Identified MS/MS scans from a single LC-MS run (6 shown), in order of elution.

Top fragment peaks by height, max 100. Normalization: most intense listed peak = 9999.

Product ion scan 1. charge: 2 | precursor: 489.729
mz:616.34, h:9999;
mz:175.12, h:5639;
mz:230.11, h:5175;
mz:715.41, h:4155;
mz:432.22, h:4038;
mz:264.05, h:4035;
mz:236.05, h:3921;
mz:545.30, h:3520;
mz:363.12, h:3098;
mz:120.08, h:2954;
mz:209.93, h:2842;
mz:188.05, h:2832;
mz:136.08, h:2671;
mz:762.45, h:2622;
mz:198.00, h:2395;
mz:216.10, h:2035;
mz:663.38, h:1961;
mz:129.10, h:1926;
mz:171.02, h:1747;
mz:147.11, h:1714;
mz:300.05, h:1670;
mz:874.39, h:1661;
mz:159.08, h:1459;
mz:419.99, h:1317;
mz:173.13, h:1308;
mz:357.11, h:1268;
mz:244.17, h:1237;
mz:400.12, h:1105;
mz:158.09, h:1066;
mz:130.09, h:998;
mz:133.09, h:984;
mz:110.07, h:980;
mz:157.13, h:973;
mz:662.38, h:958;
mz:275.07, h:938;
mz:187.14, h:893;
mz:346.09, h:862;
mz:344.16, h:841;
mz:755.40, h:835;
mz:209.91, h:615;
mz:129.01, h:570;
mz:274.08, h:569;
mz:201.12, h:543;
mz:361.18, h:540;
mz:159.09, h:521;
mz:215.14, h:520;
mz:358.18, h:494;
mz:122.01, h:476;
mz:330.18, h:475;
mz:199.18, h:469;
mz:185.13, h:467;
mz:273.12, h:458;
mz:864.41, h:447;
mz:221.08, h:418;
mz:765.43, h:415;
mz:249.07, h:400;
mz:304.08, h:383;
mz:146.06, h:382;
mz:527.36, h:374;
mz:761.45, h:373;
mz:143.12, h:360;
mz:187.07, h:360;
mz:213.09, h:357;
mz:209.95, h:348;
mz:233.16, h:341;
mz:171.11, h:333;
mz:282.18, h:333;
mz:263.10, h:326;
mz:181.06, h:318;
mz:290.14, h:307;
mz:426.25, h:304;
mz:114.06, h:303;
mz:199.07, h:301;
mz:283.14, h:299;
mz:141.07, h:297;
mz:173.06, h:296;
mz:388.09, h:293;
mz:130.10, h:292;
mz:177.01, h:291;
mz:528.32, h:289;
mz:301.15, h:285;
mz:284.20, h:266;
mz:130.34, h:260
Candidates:
* NC[Methylthio]VAIAADR (99%)
Fragment annotation:
- y6, 616.34
- y1, 175.12
- y7, 715.41
- y4, 432.22
- b2, 264.05
- a2, 236.05
- y5, 545.30
- b3, 363.12
- y1-NH3, 158.09
- b3-NH3, 346.09
- y3-NH3, 344.16
- y3, 361.18
- y2-NH3, 273.12
- y8, 864.41
- y2, 290.14
- internal-VAI, 284.20

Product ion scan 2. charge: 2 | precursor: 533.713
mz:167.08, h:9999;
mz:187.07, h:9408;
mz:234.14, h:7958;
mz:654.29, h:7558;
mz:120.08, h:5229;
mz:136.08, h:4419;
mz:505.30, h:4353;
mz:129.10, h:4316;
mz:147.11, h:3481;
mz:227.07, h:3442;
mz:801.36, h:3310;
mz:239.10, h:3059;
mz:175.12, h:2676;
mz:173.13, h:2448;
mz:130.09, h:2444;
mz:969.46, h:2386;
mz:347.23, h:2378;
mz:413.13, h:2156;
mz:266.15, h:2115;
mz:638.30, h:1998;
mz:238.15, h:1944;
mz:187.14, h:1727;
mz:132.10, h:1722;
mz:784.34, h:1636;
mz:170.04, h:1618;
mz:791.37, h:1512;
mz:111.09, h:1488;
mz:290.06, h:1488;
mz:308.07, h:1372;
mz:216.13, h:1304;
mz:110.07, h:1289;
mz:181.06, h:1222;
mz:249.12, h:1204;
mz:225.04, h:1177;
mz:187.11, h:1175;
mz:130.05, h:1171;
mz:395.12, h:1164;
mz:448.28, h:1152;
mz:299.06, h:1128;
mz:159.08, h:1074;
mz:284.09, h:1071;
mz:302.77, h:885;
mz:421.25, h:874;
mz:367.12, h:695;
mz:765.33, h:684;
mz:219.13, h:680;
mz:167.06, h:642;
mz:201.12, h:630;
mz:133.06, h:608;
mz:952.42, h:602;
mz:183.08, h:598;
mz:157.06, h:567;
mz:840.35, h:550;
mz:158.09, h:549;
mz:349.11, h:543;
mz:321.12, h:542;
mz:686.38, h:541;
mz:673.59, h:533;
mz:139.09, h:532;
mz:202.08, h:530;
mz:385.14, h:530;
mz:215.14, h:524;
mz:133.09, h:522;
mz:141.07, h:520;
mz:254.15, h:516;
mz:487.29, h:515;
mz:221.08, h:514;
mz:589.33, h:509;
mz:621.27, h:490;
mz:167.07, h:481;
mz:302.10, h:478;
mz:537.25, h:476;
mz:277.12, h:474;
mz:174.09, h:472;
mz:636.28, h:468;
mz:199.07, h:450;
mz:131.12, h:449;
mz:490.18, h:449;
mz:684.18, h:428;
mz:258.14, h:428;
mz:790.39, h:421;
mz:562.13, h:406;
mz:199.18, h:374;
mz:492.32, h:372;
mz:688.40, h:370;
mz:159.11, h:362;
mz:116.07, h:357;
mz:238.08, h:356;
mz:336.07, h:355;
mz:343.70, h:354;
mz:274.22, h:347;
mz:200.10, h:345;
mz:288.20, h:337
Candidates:
* [Gln->pyro-Glu]-QDGEC[Methylthio]GTLSK (99%)
Fragment annotation:
- y2, 234.14
- y6, 654.29
- y5, 505.30
- y1-H2O, 129.10
- y1, 147.11
- b2, 227.07
- y1-NH3, 130.09
- y3, 347.23
- b4, 413.13
- internal-C[Methylthio]GT-H2O, 290.06
- internal-C[Methylthio]GT, 308.07
- y2-H2O, 216.13
- b4-H2O, 395.12
- y4, 448.28
- b3, 284.09
- y7-H2O, 765.33
- y8, 840.35
- a4, 385.14
- y5-H2O, 487.29
- internal-DGE, 302.10
- y6-H2O, 636.28
- a2, 199.07
- b5, 562.13
- internal-GEC[Methylthio], 336.07

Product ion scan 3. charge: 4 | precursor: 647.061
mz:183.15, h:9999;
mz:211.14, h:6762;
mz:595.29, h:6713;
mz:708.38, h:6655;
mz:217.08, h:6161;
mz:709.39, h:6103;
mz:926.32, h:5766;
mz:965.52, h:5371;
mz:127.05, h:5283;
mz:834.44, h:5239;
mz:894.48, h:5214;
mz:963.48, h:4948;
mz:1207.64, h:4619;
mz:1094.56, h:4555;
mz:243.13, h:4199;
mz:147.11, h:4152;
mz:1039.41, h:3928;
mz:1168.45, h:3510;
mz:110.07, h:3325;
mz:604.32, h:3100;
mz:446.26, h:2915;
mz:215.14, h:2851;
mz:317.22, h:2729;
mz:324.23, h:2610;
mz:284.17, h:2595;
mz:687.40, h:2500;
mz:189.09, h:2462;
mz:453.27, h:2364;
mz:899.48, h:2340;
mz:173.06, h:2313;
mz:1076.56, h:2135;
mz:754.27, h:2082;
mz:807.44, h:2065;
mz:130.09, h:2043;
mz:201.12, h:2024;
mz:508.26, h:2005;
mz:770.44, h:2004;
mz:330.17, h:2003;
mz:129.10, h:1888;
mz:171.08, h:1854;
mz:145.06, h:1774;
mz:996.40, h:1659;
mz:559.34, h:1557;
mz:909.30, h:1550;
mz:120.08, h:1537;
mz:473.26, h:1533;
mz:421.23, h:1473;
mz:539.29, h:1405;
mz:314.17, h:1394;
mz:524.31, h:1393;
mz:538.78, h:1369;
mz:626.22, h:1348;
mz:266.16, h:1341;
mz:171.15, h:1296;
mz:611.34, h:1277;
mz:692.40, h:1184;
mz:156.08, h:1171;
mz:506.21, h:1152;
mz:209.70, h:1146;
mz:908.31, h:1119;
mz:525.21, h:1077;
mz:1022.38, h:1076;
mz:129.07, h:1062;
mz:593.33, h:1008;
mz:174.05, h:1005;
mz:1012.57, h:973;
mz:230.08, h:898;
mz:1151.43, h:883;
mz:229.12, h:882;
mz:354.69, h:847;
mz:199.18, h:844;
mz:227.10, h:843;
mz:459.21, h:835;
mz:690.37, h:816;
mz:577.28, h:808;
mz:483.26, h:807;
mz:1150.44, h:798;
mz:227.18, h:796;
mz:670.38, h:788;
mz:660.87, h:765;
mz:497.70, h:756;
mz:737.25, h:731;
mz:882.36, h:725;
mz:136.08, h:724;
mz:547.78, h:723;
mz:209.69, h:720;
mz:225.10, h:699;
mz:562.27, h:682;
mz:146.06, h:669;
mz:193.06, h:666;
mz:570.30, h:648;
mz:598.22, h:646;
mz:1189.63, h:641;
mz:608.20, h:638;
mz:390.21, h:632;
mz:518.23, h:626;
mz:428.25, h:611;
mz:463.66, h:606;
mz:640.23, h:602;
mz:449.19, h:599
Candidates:
* GDNDSHQGDLEPILEASVLSSHHK (99%)
Fragment annotation:
- internal-PI-CO, 183.15
- internal-PI, 211.14
- y5, 595.29
- y6, 708.38
- y13 2+, 709.39
- b9, 926.32
- y9, 965.52
- y8, 894.48
- y11, 1207.64
- y10, 1094.56
- internal-LE, 243.13
- y1, 147.11
- b10, 1039.41
- b11, 1168.45
- imm(H), 110.07
- y11 2+, 604.32
- internal-LE-CO, 215.14
- internal-PIL, 324.23
- y2, 284.17
- internal-LEPI, 453.27
- b2, 173.06
- b7, 754.27
- y7, 807.44
- y1-NH3, 130.09
- internal-LS, 201.12
- y4, 508.26
- y1-H2O, 129.10
- a2, 145.06
- b9-NH3, 909.30
- y13 3+, 473.26
- y3, 421.23
- internal-LEA, 314.17
- internal-PILEA, 524.31
- b6, 626.22
- y2-H2O, 266.16
- internal-PILEAS, 611.34
- b9-H2O, 908.31
- b10-NH3, 1022.38
- internal-DN, 230.08
- b11-NH3, 1151.43
- internal-DL, 229.12
- y6 2+, 354.69
- internal-IL-CO, 199.18
- internal-EP, 227.10
- y6-H2O, 690.37
- y5-H2O, 577.28
- y9 2+, 483.26
- b11-H2O, 1150.44
- internal-IL, 227.18
- y12 2+, 660.87
- b7-NH3, 737.25
- y10 2+, 547.78
- internal-SH, 225.10
- a6, 598.22
- y11-H2O, 1189.63
- b6-H2O, 608.20
- b9 2+, 463.66
- internal-SSHH, 449.19

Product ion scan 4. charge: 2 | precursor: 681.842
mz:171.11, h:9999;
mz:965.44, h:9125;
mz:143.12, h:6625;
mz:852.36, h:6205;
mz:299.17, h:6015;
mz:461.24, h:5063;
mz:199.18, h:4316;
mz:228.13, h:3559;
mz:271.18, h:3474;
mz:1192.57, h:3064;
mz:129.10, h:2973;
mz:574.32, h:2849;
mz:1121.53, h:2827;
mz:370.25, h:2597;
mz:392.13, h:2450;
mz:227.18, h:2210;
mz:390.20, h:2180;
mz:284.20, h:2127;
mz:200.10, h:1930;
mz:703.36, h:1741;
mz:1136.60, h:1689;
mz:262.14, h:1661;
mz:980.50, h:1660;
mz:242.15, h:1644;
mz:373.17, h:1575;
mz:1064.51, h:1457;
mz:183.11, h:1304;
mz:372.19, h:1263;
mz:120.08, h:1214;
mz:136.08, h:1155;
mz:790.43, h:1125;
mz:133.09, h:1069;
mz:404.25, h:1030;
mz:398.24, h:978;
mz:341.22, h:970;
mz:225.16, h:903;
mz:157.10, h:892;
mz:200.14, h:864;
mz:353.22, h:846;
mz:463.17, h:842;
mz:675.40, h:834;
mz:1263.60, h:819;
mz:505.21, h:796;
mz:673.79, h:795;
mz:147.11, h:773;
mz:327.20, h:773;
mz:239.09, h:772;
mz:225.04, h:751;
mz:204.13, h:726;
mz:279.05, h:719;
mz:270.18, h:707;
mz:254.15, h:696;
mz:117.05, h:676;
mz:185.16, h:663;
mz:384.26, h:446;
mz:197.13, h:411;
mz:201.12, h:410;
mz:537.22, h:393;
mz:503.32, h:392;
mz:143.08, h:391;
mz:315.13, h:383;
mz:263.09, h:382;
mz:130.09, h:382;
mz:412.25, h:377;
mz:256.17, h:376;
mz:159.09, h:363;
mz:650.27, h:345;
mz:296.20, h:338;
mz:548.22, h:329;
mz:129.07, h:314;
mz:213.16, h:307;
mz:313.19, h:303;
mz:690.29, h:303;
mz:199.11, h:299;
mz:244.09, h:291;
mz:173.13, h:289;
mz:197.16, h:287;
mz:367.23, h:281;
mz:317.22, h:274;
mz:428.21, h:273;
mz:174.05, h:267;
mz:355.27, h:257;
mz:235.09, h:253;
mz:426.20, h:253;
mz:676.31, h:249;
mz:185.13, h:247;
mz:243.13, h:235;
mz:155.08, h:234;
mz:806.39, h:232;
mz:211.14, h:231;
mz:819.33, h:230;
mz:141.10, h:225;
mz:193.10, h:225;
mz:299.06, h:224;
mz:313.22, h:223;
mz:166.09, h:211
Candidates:
* VAAGVLC[Methylthio]ELAQDK (99%)
Fragment annotation:
- b2, 171.11
- y8, 965.44
- a2, 143.12
- y7, 852.36
- b4, 299.17
- y4, 461.24
- internal-AGV, 228.13
- a4, 271.18
- y11, 1192.57
- y1-H2O, 129.10
- y5, 574.32
- y10, 1121.53
- a5, 370.25
- internal-LC[Methylthio]E, 392.13
- y3, 390.20
- internal-AQ, 200.10
- y6, 703.36
- y2, 262.14
- b3, 242.15
- y3-NH3, 373.17
- y9, 1064.51
- y3-H2O, 372.19
- b5, 398.24
- internal-AGVL, 341.22
- internal-GV, 157.10
- internal-C[Methylthio]ELA, 463.17
- y12, 1263.60
- internal-LC[Methylthio]EL, 505.21
- y1, 147.11
- internal-C[Methylthio]E, 279.05
- internal-GVL, 270.18
- internal-VL-CO, 185.16
- internal-AA, 143.08
- internal-AQD, 315.13
- internal-LC[Methylthio], 263.09
- y1-NH3, 130.09
- internal-AG, 129.07
- internal-VL, 213.16
- internal-LAQ, 313.19
- internal-QD, 244.09
- internal-LAQD, 428.21
- internal-LC[Methylthio]-CO, 235.09
- internal-LA, 185.13
- internal-EL, 243.13

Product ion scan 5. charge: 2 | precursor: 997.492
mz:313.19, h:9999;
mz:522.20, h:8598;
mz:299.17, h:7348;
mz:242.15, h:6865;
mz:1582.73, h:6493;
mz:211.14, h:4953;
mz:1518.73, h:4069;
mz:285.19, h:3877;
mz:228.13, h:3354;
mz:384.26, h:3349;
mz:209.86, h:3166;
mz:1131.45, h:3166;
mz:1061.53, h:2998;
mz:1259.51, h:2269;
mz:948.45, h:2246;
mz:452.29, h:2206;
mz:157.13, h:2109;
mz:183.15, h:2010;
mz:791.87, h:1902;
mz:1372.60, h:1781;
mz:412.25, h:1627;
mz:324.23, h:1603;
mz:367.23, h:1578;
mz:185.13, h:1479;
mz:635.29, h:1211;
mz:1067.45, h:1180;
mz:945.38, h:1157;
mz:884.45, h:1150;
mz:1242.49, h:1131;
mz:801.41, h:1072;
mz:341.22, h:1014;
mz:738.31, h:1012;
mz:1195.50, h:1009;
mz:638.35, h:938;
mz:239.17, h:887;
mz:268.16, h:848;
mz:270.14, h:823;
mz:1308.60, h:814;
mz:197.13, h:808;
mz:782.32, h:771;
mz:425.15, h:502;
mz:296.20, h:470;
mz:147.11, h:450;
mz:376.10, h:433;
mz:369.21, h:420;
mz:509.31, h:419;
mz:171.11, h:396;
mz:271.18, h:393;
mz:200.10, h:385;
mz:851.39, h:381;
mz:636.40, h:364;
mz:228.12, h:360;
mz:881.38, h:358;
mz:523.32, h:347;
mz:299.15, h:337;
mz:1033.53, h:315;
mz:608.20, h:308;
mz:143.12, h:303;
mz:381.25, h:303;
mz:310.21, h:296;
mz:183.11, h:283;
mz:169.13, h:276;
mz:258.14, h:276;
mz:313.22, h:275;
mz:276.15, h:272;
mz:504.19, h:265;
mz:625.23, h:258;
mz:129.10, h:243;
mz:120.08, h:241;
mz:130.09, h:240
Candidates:
* AIGAVPLIQGEYM[Oxidation]IPC[Methylthio]EK (99%)
Fragment annotation:
- b4, 313.19
- y4, 522.20
- internal-IQG, 299.17
- b3, 242.15
- y13, 1582.73
- internal-PL, 211.14
- y13-CH4SO, 1518.73
- a4, 285.19
- internal-GAV, 228.13
- a5, 384.26
- y9, 1131.45
- y10, 1259.51
- internal-PLIQ, 452.29
- a2, 157.13
- internal-PL-CO, 183.15
- y13 2+, 791.87
- y11, 1372.60
- b5, 412.25
- internal-PLI, 324.23
- b2, 185.13
- y5, 635.29
- y9-CH4SO, 1067.45
- y7, 945.38
- y10-NH3, 1242.49
- internal-IGAV, 341.22
- y10-CH4SO, 1195.50
- internal-PLIQGE, 638.35
- internal-AVP, 268.16
- y11-CH4SO, 1308.60
- internal-VP, 197.13
- y6, 782.32
- y3, 425.15
- y1, 147.11
- internal-PC[Methylthio]E, 376.10
- b6, 509.31
- internal-IG, 171.11
- y7-CH4SO, 881.38
- internal-IG-CO, 143.12
- internal-AVPL, 381.25
- internal-VPL, 310.21
- internal-VP-CO, 169.13
- y2-H2O, 258.14
- y2, 276.15
- y4-H2O, 504.19
- y1-H2O, 129.10
- y1-NH3, 130.09

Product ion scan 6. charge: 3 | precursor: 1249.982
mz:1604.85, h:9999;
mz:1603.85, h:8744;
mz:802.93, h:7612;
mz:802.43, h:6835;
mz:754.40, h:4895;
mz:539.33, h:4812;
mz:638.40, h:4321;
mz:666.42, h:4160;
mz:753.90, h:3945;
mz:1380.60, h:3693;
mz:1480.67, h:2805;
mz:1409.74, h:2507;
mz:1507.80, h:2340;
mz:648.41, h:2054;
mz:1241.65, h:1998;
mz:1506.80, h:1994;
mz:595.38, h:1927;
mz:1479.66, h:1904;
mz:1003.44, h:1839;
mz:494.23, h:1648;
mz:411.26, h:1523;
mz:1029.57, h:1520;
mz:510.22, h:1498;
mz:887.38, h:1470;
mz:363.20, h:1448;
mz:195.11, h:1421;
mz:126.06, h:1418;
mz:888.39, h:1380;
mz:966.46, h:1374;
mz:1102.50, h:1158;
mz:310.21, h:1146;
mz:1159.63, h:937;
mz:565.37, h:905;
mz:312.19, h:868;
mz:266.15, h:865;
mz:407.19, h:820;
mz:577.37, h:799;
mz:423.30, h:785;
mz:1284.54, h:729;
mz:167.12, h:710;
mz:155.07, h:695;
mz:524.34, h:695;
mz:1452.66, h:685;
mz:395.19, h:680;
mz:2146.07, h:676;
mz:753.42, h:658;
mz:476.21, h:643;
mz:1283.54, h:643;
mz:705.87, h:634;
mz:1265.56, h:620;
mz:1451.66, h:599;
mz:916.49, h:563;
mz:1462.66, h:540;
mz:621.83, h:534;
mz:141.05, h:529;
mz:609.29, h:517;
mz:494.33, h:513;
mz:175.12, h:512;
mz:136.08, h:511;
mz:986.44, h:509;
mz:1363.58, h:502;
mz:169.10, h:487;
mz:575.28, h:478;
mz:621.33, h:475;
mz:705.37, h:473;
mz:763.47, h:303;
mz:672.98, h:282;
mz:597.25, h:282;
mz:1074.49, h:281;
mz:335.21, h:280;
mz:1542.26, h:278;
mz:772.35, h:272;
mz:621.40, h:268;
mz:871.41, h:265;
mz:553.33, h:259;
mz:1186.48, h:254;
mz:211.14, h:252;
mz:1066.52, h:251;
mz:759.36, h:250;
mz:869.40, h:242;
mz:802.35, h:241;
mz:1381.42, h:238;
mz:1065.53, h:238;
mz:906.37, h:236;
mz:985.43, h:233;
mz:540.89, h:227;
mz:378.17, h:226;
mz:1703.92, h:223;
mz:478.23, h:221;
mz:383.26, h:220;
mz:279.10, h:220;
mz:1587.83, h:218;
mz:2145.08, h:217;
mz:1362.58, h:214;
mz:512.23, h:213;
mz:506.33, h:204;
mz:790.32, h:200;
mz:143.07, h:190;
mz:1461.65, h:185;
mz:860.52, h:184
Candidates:
* TPLVLAAPPPDSPPAEDVYDVPPPAPDLYDVPPGLR (99%)
Fragment annotation:
- y15 iso1, 1604.85
- y15, 1603.85
- y15 2+ iso1, 802.93
- y15 2+, 802.43
- y14 2+ iso1, 754.40
- y5, 539.33
- y6, 638.40
- b7, 666.42
- y14 2+, 753.90
- y13, 1409.74
- y14 iso1, 1507.80
- b7-H2O, 648.41
- y11, 1241.65
- y14, 1506.80
- b6, 595.38
- internal-PPPDS, 494.23
- b4, 411.26
- y9, 1029.57
- internal-PPAED, 510.22
- internal-APPP, 363.20
- internal-PP, 195.11
- internal-PLV, 310.21
- b12, 1159.63
- internal-PLVLAA, 565.37
- b3, 312.19
- internal-APP, 266.15
- internal-PPPD, 407.19
- b6-H2O, 577.37
- internal-PLVL, 423.30
- internal-PP-CO, 167.12
- b5, 524.34
- internal-PPAE, 395.19
- y7, 753.42
- y13 2+ iso1, 705.87
- y8, 916.49
- y11 2+ iso1, 621.83
- internal-PPAEDV, 609.29
- internal-PLVLA, 494.33
- y1, 175.12
- imm(Y), 136.08
- internal-AP, 169.10
- internal-PPPAPD, 575.28
- y11 2+, 621.33
- y13 2+, 705.37
- b8, 763.47
- internal-PL, 211.14
- internal-DVY, 378.17
- internal-PPAPD, 478.23
- a4, 383.26
- internal-YD, 279.10
- b21, 2145.08
- internal-PAEDV, 512.23
- b5-H2O, 506.33
- b9, 860.52

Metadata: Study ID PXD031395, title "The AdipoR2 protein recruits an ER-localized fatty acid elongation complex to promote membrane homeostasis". Organisms in this study: Caenorhabditis elegans and Homo sapiens. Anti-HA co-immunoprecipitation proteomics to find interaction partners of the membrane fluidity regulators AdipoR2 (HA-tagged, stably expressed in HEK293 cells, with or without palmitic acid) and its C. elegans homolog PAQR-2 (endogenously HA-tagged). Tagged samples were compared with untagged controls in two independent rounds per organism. Experimental condition: strain: HEK293; material: cells; genotype: HA::AdipoR2 stable expression; extract: anti-HA immunoprecipitate; method: Q Exactive HF, HCD. Digestion: trypsin. The peptide ions were fragmented by HCD.